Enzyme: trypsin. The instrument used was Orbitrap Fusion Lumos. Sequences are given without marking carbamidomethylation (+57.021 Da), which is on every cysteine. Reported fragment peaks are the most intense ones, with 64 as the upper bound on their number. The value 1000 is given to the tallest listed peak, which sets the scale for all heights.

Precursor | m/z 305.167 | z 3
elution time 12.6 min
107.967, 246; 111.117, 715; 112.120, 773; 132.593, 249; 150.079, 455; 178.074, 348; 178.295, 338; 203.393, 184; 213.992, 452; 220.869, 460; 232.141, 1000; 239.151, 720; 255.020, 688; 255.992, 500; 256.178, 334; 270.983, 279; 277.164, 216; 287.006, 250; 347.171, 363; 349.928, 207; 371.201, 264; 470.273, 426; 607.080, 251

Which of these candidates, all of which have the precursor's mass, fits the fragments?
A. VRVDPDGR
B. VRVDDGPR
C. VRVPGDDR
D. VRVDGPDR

The answer is A.

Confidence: very high
Assigned peaks: 232.141 y2, 347.171 y3, 256.178 b2, 470.273 b4, 239.151 b2-NH3, 371.201 RVD internal